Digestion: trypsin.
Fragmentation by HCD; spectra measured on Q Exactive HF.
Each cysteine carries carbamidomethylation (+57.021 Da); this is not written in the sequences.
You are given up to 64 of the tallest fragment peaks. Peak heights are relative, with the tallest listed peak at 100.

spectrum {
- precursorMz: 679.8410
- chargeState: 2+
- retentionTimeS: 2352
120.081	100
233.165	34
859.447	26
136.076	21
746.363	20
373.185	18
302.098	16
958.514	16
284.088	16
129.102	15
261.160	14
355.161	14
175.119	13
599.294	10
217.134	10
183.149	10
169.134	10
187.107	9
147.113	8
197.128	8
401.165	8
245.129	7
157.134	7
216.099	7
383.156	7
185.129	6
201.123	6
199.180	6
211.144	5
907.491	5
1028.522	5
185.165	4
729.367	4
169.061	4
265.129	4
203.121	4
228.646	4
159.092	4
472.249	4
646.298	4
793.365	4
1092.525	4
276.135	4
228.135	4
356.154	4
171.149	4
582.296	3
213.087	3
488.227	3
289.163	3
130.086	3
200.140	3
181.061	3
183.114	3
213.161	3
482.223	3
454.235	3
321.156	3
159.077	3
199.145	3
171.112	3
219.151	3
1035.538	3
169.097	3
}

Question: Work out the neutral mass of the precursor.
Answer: 1357.667 Da, obtained as 2 × (m/z − 1.00728).

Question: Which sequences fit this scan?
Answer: EGDVVIFFNYR (prob. 0.99)

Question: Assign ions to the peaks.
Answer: [(120.081, "immonium F"), (233.165, "int IF-CO"), (859.447, "y6"), (136.076, "immonium Y"), (746.363, "y5"), (302.098, "b3"), (958.514, "y7"), (284.088, "b3-H2O"), (261.160, "int IF"), (175.119, "y1"), (599.294, "y4"), (401.165, "b4"), (383.156, "b4-H2O"), (185.165, "int VI-CO"), (169.061, "b2-H2O"), (171.149, "int VV-CO"), (213.161, "int VI"), (482.223, "b5-H2O"), (321.156, "y2-NH3"), (159.077, "a2"), (199.145, "int VV")]

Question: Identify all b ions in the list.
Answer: b3 and b4.